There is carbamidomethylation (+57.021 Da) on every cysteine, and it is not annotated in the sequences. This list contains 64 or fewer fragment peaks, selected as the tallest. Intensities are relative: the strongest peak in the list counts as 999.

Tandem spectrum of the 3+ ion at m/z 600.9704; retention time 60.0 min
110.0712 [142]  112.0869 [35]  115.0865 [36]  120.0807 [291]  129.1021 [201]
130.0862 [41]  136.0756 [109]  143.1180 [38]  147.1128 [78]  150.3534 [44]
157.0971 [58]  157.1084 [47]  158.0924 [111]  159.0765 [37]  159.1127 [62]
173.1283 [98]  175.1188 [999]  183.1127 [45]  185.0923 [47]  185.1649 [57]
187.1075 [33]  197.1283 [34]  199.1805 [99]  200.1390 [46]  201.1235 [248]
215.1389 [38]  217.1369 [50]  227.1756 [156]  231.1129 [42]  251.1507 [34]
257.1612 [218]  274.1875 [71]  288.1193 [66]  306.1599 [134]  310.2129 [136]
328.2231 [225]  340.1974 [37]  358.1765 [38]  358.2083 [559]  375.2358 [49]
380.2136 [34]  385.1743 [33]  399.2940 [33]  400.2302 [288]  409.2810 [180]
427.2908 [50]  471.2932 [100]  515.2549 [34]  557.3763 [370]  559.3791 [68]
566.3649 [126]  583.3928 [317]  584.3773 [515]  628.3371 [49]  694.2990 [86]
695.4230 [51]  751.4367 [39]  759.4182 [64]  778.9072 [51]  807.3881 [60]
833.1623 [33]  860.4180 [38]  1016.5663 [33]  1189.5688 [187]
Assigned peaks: y1 (175.1188), y2 (306.1599), y5 (694.2990), y6 (807.3881), y10 (1189.5688), b2 (185.0923), b4 (385.1743), y1-H2O (157.1084), y1-NH3 (158.0924), a2 (157.0971), internal SAE (288.1193), imm. R-NH3 (112.0869)
Matches:
1. PSAEVKPGDIICIDMR | 70%
2. anything else | 30%
Observed mass: 1799.889 Da

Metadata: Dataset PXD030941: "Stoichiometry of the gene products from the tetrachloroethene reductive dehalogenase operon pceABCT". The sample originates from Dehalobacter restrictus. Sonication lysis, ultracentrifugation into soluble and membrane fractions, RapiGest, reduction/alkylation, Trypsin/LysC digestion, C18 stage tip; nanoLC C18 150 min gradient on Orbitrap Exploris 480, DDA top10 HCD. Proteolytic enzyme: trypsin. Note that the data were acquired on Orbitrap Exploris 480 with HCD fragmentation.